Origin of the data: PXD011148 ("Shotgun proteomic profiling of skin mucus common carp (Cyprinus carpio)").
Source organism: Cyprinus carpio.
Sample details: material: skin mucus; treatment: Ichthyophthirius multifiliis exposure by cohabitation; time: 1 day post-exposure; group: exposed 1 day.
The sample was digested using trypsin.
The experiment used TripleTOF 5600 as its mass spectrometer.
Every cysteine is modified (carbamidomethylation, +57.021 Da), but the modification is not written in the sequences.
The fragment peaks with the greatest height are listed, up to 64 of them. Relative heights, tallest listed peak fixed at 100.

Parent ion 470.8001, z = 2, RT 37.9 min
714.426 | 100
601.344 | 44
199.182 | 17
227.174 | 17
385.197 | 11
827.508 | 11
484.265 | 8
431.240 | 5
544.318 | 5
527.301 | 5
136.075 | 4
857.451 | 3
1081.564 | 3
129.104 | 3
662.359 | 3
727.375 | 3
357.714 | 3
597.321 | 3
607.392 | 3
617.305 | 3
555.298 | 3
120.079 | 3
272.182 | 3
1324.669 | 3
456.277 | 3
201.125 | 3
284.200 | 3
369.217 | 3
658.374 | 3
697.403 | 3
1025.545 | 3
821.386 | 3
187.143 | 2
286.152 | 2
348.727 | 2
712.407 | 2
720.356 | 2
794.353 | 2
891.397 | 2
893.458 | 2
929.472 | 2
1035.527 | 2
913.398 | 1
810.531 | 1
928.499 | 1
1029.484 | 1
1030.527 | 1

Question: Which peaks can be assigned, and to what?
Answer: 431.240 -> y3, 544.318 -> y4, 601.344 -> y5, 714.426 -> y6, 357.714 -> y6++, 827.508 -> y7, 227.174 -> b2, 286.152 -> y2-NH3, 527.301 -> y4-NH3, 697.403 -> y6-NH3, 199.182 -> a2

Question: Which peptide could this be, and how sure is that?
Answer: LLLGLQQR
Certainty: confident, 99%

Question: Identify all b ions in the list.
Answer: b2.